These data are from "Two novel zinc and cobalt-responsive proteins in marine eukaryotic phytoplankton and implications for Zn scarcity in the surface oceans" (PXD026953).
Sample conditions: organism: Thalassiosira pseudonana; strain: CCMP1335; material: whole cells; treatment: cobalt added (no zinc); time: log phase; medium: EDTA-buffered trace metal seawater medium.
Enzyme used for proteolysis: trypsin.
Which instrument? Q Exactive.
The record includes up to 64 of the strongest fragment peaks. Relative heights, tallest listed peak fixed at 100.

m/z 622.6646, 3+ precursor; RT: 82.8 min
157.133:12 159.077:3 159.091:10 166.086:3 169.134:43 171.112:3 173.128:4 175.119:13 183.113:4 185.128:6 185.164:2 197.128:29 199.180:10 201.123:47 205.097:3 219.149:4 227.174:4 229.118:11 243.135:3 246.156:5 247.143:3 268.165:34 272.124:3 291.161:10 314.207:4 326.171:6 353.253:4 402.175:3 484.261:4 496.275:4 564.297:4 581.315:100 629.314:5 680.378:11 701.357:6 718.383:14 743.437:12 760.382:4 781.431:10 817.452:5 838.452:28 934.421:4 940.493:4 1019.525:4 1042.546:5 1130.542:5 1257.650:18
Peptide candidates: {"DLPVAIGGTGFGTVPTHAR": "very strong"}
Formula: C83H132N24O25
Theoretical neutral mass: 1864.9795 Da
Intensity explained: 74%
Cleavages seen: 12 of 18
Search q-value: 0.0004
Protein: Uncharacterized protein (THAPSDRAFT_3418, B8BXR1)
Neutral mass: 1864.972 Da
Order taken from the database: D1-L2, V4-A5, G7-T9, G10-F11, T16-H17
Fragment annotation: 581.315 y5, 201.123 a2, 169.134 internal-PV-CO, 268.165 internal-PVA, 197.128 internal-PV, 838.452 y8, 175.119 y1, 157.133 internal-AI-CO, 680.378 y6, 229.118 b2, 291.161 y5²⁺, 781.431 y7, 185.128 internal-AI, 326.171 b3, 629.314 y13²⁺, 1042.546 y10, 246.156 y2, 484.261 y4, 496.275 b5, 205.097 internal-GF, 159.077 internal-GT, 171.112 internal-VA